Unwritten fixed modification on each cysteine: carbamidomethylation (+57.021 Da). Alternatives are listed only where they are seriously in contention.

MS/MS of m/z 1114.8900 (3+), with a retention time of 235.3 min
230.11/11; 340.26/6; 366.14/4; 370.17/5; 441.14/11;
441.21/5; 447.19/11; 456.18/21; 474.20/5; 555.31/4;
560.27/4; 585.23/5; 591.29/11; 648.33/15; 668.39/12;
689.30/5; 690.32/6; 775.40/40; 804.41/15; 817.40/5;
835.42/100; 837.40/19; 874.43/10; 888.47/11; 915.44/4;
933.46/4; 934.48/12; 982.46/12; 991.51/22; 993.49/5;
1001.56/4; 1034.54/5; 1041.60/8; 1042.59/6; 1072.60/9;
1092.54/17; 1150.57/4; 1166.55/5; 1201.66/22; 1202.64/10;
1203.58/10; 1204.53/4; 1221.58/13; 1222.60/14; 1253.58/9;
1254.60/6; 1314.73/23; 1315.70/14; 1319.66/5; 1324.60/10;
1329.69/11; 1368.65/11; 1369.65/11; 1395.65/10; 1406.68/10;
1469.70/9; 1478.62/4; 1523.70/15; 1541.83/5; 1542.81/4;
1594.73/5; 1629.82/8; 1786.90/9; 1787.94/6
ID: LLIAQEPLYQCLVTTETFETGVPFSDLEK selected as M+1
Probability correct: 75%
Competing matches: LLIAQEPLYQ(deam)CLVTTETFETGVPFSDLEK 10%
The 1 Da shift has two readings: isotope or deamidation.
Observed mass: 3341.648 Da (M+1 peak)
Peak assignments for the leading candidate:
230.11/11 "none"; 340.26/6 "b3"; 366.14/4 "none"; 370.17/5 "none"; 441.14/11 "none";
441.21/5 "none"; 447.19/11 "PFSD internal"; 456.18/21 "none"; 474.20/5 "none"; 555.31/4 "none";
560.27/4 "PFSDL internal"; 585.23/5 "none"; 591.29/11 "y5"; 648.33/15 "none"; 668.39/12 "b6";
689.30/5 "PFSDLE internal"; 690.32/6 "none"; 775.40/40 "none"; 804.41/15 "none"; 817.40/5 "y7-18";
835.42/100 "y7"; 837.40/19 "none"; 874.43/10 "none"; 888.47/11 "none"; 915.44/4 "none";
933.46/4 "none"; 934.48/12 "y8"; 982.46/12 "none"; 991.51/22 "y9"; 993.49/5 "none";
1001.56/4 "none"; 1034.54/5 "none"; 1041.60/8 "b9"; 1042.59/6 "none"; 1072.60/9 "none";
1092.54/17 "y10"; 1150.57/4 "none"; 1166.55/5 "none"; 1201.66/22 "none"; 1202.64/10 "none";
1203.58/10 "y11-18"; 1204.53/4 "none"; 1221.58/13 "y11"; 1222.60/14 "none"; 1253.58/9 "none";
1254.60/6 "none"; 1314.73/23 "none"; 1315.70/14 "none"; 1319.66/5 "none"; 1324.60/10 "none";
1329.69/11 "b11"; 1368.65/11 "y12"; 1369.65/11 "y12 13C"; 1395.65/10 "none"; 1406.68/10 "none";
1469.70/9 "y13"; 1478.62/4 "none"; 1523.70/15 "none"; 1541.83/5 "b13"; 1542.81/4 "none";
1594.73/5 "none"; 1629.82/8 "none"; 1786.90/9 "none"; 1787.94/6 "none"

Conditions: In terms of species, the sample is from Homo sapiens. The digest was prepared with trypsin. The data were collected using HCD fragmentation.